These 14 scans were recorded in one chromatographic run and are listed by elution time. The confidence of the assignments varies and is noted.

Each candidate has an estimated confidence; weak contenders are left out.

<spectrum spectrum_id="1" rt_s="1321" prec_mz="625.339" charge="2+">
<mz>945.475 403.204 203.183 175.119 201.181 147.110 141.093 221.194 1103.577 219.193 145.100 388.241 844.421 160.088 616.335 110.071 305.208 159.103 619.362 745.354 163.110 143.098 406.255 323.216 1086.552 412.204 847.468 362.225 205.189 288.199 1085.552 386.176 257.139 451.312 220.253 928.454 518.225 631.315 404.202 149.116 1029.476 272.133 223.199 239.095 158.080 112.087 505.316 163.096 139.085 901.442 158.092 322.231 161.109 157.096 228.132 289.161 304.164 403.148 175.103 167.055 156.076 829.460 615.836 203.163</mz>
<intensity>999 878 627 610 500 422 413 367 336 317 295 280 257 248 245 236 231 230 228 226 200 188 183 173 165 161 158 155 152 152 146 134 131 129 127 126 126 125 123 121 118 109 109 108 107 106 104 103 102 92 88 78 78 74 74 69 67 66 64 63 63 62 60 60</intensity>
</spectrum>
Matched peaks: 112.087 is Imm-R-NH3 | 158.092 is y1-NH3 | 175.119 is y1 | 272.133 is y2-NH3 | 289.161 is y2 | 386.176 is y3-NH3 | 403.204 is y3 | 406.255 is b1 | 505.316 is b2 | 518.225 is y4 | 616.335 is parent-H2O^2 | 619.362 is b3 | 631.315 is y5 | 745.354 is y6 | 829.460 is b5-H2O | 844.421 is y7 | 847.468 is b5
Likeliest peptide: (itraq8)-TVNLDNNR (99%)
Protein match: Oplophorus-luciferin 2-monooxygenase non-catalytic subunit (C7M84_006062, A0A423TG08); Protein positions: 257-264; Neutral mass: 1248.663 Da; Order not shown by the fragments: none

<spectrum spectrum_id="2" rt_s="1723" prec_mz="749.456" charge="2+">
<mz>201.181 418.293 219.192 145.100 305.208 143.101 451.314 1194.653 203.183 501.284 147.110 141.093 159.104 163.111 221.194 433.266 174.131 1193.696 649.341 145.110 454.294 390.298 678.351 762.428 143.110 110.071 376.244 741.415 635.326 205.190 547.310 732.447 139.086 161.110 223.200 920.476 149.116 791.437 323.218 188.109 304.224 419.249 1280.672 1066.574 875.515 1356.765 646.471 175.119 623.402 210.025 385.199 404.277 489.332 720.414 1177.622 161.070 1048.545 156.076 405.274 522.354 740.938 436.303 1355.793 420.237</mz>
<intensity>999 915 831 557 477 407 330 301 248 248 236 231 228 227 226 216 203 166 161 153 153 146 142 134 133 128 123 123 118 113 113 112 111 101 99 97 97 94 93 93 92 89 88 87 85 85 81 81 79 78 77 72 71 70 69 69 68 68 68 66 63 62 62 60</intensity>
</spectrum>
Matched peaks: 419.249 is b1 | 451.314 is y1 | 522.354 is y2 | 623.402 is y3 | 649.341 is b3 | 740.938 is parent-NH3^2 | 762.428 is b4 | 875.515 is b5
Likeliest peptide: (itraq8)-NTEIITAK(itraq8) (80%)
Neutral mass: 1496.897 Da

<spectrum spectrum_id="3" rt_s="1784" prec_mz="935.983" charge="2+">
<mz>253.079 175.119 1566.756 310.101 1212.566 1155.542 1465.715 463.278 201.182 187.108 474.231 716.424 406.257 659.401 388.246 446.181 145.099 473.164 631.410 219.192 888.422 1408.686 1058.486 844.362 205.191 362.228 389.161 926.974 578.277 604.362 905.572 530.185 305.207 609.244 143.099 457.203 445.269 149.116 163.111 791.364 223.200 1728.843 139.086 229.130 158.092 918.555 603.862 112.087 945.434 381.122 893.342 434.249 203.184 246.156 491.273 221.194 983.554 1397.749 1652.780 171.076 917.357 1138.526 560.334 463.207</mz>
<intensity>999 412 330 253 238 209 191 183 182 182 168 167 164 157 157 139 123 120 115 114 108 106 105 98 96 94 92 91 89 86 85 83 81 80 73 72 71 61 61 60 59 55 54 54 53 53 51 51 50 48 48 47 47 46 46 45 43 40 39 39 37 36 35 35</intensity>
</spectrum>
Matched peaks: 112.087 is Imm-R-NH3 | 158.092 is y1-NH3 | 175.119 is y1 | 406.257 is b1 | 445.269 is b2-H2O | 457.203 is y4-NH3 | 463.278 is b2 | 474.231 is y4 | 560.334 is b3 | 578.277 is y11^2 | 631.410 is a4 | 659.401 is b4 | 716.424 is b5 | 791.364 is y7 | 888.422 is y8 | 926.974 is parent-H2O^2 | 945.434 is y9 | 983.554 is b8 | 1058.486 is y10 | 1138.526 is y11-NH3 | 1155.542 is y11 | 1212.566 is y12 | 1397.749 is b12 | 1408.686 is y14 | 1465.715 is y15
Likeliest peptide: (itraq8)-TGPVGPP(ox)GPP(ox)GFP(ox)GER (75%)
Neutral mass: 1869.951 Da

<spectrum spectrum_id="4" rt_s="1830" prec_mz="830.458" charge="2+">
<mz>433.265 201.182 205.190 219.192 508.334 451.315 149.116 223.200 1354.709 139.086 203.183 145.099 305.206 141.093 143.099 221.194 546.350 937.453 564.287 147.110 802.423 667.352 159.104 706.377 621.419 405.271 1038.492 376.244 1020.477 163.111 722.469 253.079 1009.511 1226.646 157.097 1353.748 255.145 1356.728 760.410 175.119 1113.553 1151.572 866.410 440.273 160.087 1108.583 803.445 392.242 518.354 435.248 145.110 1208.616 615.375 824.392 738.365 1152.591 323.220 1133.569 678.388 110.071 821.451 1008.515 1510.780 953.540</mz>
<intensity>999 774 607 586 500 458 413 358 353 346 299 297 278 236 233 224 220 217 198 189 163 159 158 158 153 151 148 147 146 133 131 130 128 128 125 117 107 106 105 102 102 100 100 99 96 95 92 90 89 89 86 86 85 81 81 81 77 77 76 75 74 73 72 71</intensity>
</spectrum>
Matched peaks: 405.271 is a1 | 433.265 is b1 | 451.315 is y1 | 508.334 is y2 | 518.354 is a2 | 546.350 is b2 | 621.419 is y3 | 678.388 is a3 | 706.377 is b3 | 722.469 is y4 | 821.451 is parent-NH3^2 | 866.410 is b4 | 937.453 is b5 | 953.540 is y6 | 1020.477 is b6-H2O | 1038.492 is b6 | 1113.553 is y7 | 1133.569 is b7-H2O | 1151.572 is b7 | 1208.616 is b8 | 1226.646 is y8
Likeliest peptide: (itraq8)-QLC(cam)C(cam)ATIGK(itraq8) isolated at M+1 (99%)
Protein match: Putative fibrillin-2-like (C7M84_002386, A0A3R7PW33); Protein positions: 190-198; Neutral mass: 1658.901 Da (M+1 peak); Order not shown by the fragments: none

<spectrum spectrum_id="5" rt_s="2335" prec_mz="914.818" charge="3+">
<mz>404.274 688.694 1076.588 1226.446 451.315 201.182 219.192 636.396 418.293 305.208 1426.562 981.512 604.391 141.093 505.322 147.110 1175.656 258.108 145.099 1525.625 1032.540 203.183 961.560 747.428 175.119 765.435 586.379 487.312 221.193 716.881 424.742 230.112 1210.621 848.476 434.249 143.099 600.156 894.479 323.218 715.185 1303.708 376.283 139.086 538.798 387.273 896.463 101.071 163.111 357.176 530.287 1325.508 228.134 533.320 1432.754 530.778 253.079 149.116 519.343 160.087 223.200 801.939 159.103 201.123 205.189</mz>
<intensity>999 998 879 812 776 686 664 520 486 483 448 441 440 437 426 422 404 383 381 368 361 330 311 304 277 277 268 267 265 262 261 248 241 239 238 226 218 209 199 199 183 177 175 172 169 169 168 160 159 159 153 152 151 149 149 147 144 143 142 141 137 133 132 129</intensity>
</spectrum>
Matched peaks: 101.071 is Imm-Q | 357.176 is internal VQE | 418.293 is b1 | 451.315 is y1 | 519.343 is b2 | 636.396 is y3 | 747.428 is b4 | 765.435 is y4 | 848.476 is b5 | 894.479 is y5 | 961.560 is b6 | 981.512 is y6 | 1076.588 is b7 | 1175.656 is b8 | 1210.621 is y8 | 1303.708 is b9 | 1432.754 is b10
Likeliest peptide: (itraq8)-LTNNTLDVQEVTQSEEGQK(itraq8) isolated at M+1 (99%)
Neutral mass: 2741.432 Da (M+1 peak); Order not shown by the fragments: T12-Q13, G17-Q18

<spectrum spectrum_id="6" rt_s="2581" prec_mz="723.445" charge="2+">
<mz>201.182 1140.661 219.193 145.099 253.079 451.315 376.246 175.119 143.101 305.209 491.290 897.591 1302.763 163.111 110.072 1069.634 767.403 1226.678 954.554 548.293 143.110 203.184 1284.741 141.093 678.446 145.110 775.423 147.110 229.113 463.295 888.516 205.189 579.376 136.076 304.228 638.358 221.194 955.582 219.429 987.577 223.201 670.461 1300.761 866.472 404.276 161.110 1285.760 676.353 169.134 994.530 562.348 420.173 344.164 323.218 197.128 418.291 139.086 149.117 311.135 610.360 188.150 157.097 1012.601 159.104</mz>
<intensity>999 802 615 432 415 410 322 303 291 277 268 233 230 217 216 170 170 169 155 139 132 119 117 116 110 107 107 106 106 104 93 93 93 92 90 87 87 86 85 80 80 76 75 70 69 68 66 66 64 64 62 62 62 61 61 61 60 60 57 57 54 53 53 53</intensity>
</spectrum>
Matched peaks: 175.119 is y1 | 376.246 is b1 | 548.293 is b3 | 670.461 is y6 | 676.353 is b4 | 775.423 is b5 | 888.516 is b6 | 897.591 is y8 | 987.577 is b7 | 1012.601 is y9 | 1069.634 is y10
Likeliest peptide: (itraq8)-AGDQVLVVIAR isolated at M+1 (99%)
Protein match: ATP-dependent DNA helicase 2 subunit 2 (C7M84_022392, A0A423U6S0); Protein positions: 258-268; Neutral mass: 1444.875 Da (M+1 peak); Order not shown by the fragments: V8-A10

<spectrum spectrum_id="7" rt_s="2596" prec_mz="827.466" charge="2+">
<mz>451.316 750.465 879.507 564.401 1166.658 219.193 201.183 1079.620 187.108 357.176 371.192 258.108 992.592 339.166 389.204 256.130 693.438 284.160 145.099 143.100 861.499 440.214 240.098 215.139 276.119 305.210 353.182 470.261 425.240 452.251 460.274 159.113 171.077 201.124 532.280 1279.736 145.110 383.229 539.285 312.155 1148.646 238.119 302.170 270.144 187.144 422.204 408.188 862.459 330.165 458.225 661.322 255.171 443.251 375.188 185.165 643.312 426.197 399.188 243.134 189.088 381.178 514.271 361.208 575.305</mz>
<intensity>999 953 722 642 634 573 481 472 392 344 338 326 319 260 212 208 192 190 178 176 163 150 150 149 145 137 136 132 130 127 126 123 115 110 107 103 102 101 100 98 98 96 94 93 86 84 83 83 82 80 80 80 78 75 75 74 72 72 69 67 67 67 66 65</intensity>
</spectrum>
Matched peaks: 159.113 is a2 | 171.077 is internal ST-H2O | 187.108 is b2 | 187.144 is internal TL-CO | 189.088 is internal ST | 201.124 is internal LS | 215.139 is internal TL | 243.134 is internal LE | 256.130 is b3-H2O | 258.108 is internal SST-H2O | 276.119 is internal SST | 284.160 is internal STL-H2O | 302.170 is internal STL | 305.210 is cleaved tag | 312.155 is internal SLE-H2O | 330.165 is internal SLE | 357.176 is b4-H2O | 375.188 is b4 | 389.204 is internal SSTL | 451.316 is y1 | 470.261 is b5-H2O | 564.401 is y2 | 575.305 is b6 | 693.438 is y3 | 750.465 is y4 | 861.499 is y5-H2O | 879.507 is y5 | 992.592 is y6 | 1079.620 is y7 | 1148.646 is y8-H2O | 1166.658 is y8 | 1279.736 is y9
Likeliest peptide: VSSTLSSLEGELK(itraq8) (99%)
Neutral mass: 1652.917 Da; Order not shown by the fragments: V1-S2, S3-T4

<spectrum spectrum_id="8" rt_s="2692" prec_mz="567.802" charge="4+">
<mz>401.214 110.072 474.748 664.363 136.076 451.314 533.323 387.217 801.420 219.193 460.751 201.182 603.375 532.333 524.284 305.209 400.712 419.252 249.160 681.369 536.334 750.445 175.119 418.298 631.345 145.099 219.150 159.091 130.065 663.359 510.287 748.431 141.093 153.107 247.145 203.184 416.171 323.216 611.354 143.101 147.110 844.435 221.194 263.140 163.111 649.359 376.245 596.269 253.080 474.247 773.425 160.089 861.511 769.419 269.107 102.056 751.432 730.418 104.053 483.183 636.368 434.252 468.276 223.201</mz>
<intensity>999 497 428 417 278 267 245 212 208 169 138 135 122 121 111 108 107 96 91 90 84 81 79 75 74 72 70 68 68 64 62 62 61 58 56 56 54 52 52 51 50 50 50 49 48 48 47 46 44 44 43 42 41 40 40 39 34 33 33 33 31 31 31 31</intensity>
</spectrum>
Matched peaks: 102.056 is Imm-E | 305.209 is cleaved tag | 419.252 is b1 | 451.314 is y1 | 532.333 is b2 | 603.375 is b3 | 611.354 is y2 | 750.445 is b4 | 769.419 is y4
Likeliest peptide: (itraq8)-NLAFFSTNAVEGTC(cam)K(itraq8) isolated at M+1 (50%); or (itraq8)-NLAFFSTN(deam)AVEGTC(cam)K(itraq8) (25%)
Neutral mass: 2267.179 Da (M+1 peak)

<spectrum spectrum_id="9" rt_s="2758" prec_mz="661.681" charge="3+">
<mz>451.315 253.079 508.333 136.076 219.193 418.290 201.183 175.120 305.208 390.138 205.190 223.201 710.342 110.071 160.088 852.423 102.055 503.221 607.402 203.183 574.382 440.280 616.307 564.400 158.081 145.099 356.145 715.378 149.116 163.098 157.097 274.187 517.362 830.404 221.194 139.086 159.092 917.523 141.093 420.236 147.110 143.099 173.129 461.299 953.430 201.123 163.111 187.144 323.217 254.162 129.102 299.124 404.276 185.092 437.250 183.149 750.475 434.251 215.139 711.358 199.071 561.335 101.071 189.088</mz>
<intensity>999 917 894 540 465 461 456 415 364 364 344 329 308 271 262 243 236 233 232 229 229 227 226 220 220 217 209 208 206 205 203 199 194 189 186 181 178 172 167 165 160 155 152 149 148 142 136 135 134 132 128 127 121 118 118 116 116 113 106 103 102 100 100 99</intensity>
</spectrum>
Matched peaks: 101.071 is Imm-Q | 136.076 is Imm-Y | 175.120 is y1 | 274.187 is y2 | 418.290 is b1 | 437.250 is y3 | 517.362 is b2 | 574.382 is b3 | 710.342 is y6 | 917.523 is b6 | 953.430 is y8
Likeliest peptide: (itraq8)-LVGLN(deam)DLN(deam)QGTDYVR (55%); or (itraq8)-LVGLN(deam)DLNQ(deam)GTDYVR (40%)
Neutral mass: 1982.021 Da

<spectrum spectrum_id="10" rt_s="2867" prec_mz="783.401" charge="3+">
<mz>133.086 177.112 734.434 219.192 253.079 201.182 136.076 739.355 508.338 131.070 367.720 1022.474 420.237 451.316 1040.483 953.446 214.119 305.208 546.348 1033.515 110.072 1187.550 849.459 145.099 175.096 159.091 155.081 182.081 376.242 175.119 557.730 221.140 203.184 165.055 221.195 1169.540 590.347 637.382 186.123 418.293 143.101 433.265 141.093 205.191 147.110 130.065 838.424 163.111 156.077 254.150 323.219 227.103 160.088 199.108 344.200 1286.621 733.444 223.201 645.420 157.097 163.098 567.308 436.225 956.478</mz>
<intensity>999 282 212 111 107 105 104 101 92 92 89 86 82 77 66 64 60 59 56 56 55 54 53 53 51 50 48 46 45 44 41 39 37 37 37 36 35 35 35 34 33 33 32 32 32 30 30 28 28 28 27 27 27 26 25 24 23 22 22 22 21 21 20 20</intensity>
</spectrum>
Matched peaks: 367.720 is y4^2 | 420.237 is b1 | 451.316 is y1 | 508.338 is y2 | 567.308 is b2 | 637.382 is y3 | 734.434 is y4 | 739.355 is b4 | 838.424 is b5 | 849.459 is y5 | 953.446 is b6 | 1022.474 is b7-H2O | 1040.483 is b7 | 1169.540 is b8-H2O | 1187.550 is b8 | 1286.621 is b9
Likeliest peptide: (itraq8)-DFGDVN(deam)SFVNVDPEGK(itraq8) (99%)
Neutral mass: 2347.181 Da; Order not shown by the fragments: G3-D4, N10-V11

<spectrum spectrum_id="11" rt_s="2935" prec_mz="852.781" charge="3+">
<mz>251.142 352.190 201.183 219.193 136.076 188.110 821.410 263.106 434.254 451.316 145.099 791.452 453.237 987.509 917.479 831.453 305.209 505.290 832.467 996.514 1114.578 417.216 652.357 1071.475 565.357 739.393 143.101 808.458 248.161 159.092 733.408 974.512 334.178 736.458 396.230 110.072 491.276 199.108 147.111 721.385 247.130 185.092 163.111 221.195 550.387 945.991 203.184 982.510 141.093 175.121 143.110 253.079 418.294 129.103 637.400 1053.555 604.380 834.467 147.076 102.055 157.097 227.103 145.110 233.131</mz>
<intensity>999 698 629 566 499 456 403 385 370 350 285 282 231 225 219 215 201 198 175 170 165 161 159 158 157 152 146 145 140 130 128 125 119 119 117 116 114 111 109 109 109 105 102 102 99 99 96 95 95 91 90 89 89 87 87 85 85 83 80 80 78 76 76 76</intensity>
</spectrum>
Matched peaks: 102.055 is Imm-E | 136.076 is Imm-Y | 451.316 is y1 | 491.276 is b2 | 550.387 is y2 | 733.408 is b4 | 736.458 is y4 | 832.467 is b5
Likeliest peptide: (itraq8)-ADIEVSC(cam)FEYEGIDAVK(itraq8) isolated at M+3 (50%)
Neutral mass: 2555.321 Da (M+3 peak)

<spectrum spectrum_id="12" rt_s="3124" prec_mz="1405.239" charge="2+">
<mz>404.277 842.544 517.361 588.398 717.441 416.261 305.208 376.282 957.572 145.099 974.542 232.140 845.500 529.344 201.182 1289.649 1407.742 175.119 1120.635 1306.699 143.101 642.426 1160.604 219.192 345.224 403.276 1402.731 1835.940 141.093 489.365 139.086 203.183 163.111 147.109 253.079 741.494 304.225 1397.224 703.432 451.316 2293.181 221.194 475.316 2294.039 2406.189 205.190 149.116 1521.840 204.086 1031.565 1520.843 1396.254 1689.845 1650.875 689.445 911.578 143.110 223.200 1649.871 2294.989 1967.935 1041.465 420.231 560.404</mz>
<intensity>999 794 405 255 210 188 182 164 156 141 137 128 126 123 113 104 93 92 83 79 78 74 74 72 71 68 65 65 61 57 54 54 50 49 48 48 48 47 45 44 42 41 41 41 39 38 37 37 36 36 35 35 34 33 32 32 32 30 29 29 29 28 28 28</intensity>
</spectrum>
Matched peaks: 175.119 is y1 | 232.140 is y2 | 345.224 is y3 | 376.282 is a1 | 404.277 is b1 | 416.261 is y4 | 489.365 is a2 | 517.361 is b2 | 529.344 is y5 | 560.404 is a3 | 588.398 is b3 | 642.426 is y6 | 689.445 is a4 | 717.441 is b4 | 741.494 is y7 | 842.544 is y8 | 845.500 is b5 | 957.572 is y9 | 974.542 is b6 | 1031.565 is b7 | 1120.635 is y10 | 1160.604 is b8 | 1289.649 is b9 | 1306.699 is y12 | 1402.731 is b10 | 1407.742 is y13 | 1520.843 is y14 | 1521.840 is y14 isotope | 1649.871 is y15 | 1650.875 is y15 isotope | 1689.845 is b13 | 1835.940 is y17 | 1967.935 is b15 | 2406.189 is y22
Likeliest peptide: (itraq8)-VIAEQEGEEITGEYN(deam)TVIIAIGR (99%)
Protein match: thioredoxin-disulfide reductase (NADPH) (C7M84_005499, A0A3R7N326); Protein positions: 369-391; Neutral mass: 2808.463 Da; Order not shown by the fragments: G12-E13

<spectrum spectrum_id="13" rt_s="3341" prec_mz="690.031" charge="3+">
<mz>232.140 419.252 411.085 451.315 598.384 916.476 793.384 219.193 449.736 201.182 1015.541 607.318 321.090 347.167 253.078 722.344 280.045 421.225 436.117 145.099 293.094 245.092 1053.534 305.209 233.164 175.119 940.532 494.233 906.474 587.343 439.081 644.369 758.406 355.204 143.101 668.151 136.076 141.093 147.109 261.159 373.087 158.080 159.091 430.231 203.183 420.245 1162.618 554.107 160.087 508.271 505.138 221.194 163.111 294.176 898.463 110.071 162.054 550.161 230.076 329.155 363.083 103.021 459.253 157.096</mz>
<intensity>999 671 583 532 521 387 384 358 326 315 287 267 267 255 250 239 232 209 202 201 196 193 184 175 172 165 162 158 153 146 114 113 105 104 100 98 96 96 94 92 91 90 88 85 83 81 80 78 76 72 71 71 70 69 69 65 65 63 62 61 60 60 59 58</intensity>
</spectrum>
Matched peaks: 175.119 is y1 | 232.140 is y2 | 329.155 is y3-H2O | 347.167 is y3 | 419.252 is b1 | 494.233 is y4 | 587.343 is b3 | 607.318 is y5 | 644.369 is b4 | 722.344 is y6 | 758.406 is b5 | 793.384 is y7 | 898.463 is b7-H2O | 906.474 is y8 | 916.476 is b7 | 1015.541 is b8 | 1053.534 is y9 | 1162.618 is b9
Likeliest peptide: (itraq8)-NPAGNTGVFLADLFN(deam)GR (99%)
Protein match: Lamin-B receptor of TUDOR domain-containing protein (C7M84_001898, A0A3R7QHT8); Protein positions: 345-361; Neutral mass: 2067.071 Da; Order not shown by the fragments: P2-A3, T6-G7

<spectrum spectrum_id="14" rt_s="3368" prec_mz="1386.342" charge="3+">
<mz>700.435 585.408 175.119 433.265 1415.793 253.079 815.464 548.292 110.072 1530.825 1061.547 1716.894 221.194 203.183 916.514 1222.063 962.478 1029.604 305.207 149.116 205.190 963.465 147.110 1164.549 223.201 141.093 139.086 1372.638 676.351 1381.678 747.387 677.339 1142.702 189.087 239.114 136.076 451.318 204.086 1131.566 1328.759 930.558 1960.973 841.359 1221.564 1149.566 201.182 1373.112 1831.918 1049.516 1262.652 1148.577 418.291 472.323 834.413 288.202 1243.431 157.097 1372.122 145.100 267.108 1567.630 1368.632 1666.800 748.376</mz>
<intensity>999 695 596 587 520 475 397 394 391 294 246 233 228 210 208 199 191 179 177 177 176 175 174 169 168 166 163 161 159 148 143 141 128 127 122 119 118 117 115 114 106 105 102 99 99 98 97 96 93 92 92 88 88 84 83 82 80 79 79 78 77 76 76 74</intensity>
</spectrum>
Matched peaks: 110.072 is Imm-H | 175.119 is y1 | 189.087 is internal TS | 239.114 is internal TH | 267.108 is internal HE | 288.202 is y2 | 433.265 is b1 | 472.323 is y4 | 548.292 is b2 | 585.408 is y5 | 677.339 is b3 | 700.435 is y6 | 748.376 is b4 | 815.464 is y7 | 916.514 is y8 | 963.465 is b6 | 1029.604 is y9 | 1131.566 is b8-H2O | 1149.566 is b8 | 1164.549 is b18^2 | 1221.564 is b19^2 | 1222.063 is b19^2 isotope | 1262.652 is b9 | 1328.759 is y11 | 1415.793 is y12 | 1666.800 is b13
Likeliest peptide: (itraq8)-QN(deam)EASQVSITSTDFFTHENWNSWLLTN(deam)DIALIR (75%); or (itraq8)-QNEASQVSITSTDFFTHENWN(deam)SWLLTN(deam)DIALIR (15%)
Neutral mass: 4156.004 Da

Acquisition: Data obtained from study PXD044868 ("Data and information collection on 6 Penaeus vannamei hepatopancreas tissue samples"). Species of origin: Penaeus vannamei. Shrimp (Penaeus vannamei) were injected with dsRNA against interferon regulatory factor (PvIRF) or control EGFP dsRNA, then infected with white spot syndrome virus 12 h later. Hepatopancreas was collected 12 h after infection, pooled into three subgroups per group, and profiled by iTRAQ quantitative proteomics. The sample: material: hepatopancreas; treatment: white spot syndrome virus infection; time: 12 h post infection. Enzymatic digestion was performed using trypsin. The experiment used Q Exactive HF as its mass spectrometer.